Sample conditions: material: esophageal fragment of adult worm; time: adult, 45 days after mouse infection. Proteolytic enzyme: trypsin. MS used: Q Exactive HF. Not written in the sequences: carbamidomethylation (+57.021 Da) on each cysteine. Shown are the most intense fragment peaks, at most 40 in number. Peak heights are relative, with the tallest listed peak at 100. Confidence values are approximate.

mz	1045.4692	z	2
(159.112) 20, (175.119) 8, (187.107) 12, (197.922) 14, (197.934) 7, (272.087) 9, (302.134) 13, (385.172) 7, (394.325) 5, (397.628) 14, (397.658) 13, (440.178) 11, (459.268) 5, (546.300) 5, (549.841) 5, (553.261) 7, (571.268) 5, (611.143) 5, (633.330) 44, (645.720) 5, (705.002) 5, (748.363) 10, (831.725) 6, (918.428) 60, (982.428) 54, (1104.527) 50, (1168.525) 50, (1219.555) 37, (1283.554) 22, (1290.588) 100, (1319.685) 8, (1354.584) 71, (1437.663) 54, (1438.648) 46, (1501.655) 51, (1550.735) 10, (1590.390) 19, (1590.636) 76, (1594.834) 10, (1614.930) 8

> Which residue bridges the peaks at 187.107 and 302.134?
That is a gap of 115.027, so it matches aspartate (D) (residue mass 115.027).

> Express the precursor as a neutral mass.
First m/z − 1.00728, then × 2: 2088.924 Da.

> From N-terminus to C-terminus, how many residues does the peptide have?
Peptide length = 20 residues.

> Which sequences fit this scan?
SVDSSLFADSVSM(ox)DSSGNLR, near certain

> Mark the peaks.
a(2) 159.112, y(1) 175.119, b(2) 187.107, b(3) 302.134, y(4) 459.268, y(5) 546.300, b(6)-H2O 571.268, y(6) 633.330, y(7) 748.363, y(9)-CH4SO 918.428, y(9) 982.428, y(11)-CH4SO 1104.527, y(11) 1168.525, y(12)-CH4SO 1219.555, y(12) 1283.554, y(13)-CH4SO 1290.588, y(13) 1354.584, y(14)-CH4SO 1437.663, y(14) 1501.655, y(15)-CH4SO 1550.735

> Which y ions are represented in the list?
y1, y4, y5, y6, y7, y9, y11, y12, y13 and y14.